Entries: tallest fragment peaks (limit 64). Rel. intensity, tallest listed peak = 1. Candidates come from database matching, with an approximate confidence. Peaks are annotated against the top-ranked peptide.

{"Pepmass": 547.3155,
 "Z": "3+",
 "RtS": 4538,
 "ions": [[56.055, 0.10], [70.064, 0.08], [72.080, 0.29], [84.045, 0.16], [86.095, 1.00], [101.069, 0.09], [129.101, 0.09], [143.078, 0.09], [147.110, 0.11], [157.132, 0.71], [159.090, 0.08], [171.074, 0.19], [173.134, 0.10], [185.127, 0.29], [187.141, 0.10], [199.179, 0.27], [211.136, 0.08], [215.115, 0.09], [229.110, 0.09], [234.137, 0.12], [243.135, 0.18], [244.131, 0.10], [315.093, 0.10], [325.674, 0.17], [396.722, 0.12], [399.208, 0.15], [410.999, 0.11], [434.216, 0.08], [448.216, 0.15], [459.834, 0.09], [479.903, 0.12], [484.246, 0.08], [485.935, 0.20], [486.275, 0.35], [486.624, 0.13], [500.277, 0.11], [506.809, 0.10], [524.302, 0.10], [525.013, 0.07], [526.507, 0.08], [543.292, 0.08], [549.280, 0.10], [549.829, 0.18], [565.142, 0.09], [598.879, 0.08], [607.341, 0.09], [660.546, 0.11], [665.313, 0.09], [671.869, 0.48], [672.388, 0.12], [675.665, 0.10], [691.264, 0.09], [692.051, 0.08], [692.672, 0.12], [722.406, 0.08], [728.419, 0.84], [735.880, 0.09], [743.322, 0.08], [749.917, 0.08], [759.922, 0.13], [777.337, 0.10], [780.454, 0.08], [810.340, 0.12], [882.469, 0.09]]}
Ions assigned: y1 +K (147.11) | y9^2+ (549.83) | y10^2+ +D (607.34) | y11^2+ +E (671.87) | y12^2+ +L (728.42) | b2 +AL (185.13) | y1-18 (129.10) | a2 (157.13) | immonium P (70.06) | immonium V (72.08) | immonium E-18 (84.05) | immonium L/I (86.10)
Top hit: ALLEDPIFRPLVEK (fairly confident, 85%)
Modified residues: none
Precursor error: -6.0 ppm
Matched intensity: 42%
Backbone bonds with an ion: 5 of 13
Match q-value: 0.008
Measured neutral mass: 1638.925 Da

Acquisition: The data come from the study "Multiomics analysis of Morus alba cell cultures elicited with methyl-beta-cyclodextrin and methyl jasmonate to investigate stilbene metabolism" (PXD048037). Taxonomy: Morus alba. Recorded for this sample: material: suspension culture cells; extract: total protein, phenol extraction, tryptic digest. Digestion protease: trypsin. Mass spectrometer: 6550 iFunnel Q-TOF LC/MS. Fragmentation method: CID.